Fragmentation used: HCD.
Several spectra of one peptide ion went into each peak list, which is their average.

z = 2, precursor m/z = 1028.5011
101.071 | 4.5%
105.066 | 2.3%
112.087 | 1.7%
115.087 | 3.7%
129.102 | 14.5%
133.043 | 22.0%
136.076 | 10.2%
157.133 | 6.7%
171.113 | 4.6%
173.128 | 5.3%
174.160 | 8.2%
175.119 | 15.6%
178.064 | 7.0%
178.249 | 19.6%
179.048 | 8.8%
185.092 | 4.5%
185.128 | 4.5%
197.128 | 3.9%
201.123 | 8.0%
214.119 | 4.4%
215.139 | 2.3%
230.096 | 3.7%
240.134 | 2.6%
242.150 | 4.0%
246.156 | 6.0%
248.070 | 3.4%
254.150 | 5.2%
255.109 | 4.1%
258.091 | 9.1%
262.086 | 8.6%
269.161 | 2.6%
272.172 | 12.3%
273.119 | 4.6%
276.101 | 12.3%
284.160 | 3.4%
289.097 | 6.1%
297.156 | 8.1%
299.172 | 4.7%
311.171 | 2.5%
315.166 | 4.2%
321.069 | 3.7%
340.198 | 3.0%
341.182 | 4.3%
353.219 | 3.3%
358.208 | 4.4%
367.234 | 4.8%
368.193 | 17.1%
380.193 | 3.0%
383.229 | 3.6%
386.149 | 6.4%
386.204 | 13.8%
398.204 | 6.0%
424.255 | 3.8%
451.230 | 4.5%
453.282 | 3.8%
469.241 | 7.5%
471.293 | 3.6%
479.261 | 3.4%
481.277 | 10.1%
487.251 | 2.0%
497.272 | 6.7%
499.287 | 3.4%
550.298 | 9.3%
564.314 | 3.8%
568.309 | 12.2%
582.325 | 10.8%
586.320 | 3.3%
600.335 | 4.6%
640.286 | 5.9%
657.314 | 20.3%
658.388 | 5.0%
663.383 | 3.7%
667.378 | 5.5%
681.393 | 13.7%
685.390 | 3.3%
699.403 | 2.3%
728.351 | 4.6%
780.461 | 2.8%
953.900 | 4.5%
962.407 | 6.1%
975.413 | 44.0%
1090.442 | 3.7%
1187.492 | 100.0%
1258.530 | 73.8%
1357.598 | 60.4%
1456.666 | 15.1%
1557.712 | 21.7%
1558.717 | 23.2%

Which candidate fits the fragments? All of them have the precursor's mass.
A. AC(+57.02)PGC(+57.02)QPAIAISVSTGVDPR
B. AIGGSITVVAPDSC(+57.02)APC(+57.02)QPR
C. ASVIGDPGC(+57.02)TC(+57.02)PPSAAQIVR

The answer is AIGGSITVVAPDSC(+57.02)APC(+57.02)QPR, option B. Compare the matched b and y ions: 3 for A, 18 for B and 2 for C.

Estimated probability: 99%
Ions assigned: 101.071 imm(Q), 112.087 imm(R-17), 133.043 imm(C(cam)), 157.133 a2, 171.113 internal-IG, 173.128 internal-SI-28, 175.119 y1, 185.128 b2, 197.128 internal-IT-18, 201.123 internal-SI, 215.139 internal-IT, 230.096 internal-PC(+57.02)-28, 242.150 b3, 248.070 internal-SC(+57.02), 258.091 internal-PC(+57.02), 272.172 y2, 289.097 internal-C(+57.02)Q, 299.172 b4, 315.166 internal-IGGS, 358.208 a5, 367.234 internal-VVAP, 368.193 b5-18, 386.149 internal-PC(+57.02)Q, 386.204 b5, 471.293 a6, 481.277 b6-18, 499.287 b6, 582.325 b7-18, 600.335 b7, 640.286 y5-17, 657.314 y5, 681.393 b8-18, 699.403 b8, 728.351 y6, 780.461 b9-18, 975.413 y8, 1090.442 y9, 1187.492 y10, 1258.530 y11, 1357.598 y12, 1456.666 y13, 1557.712 y14, 1558.717 y14 isotope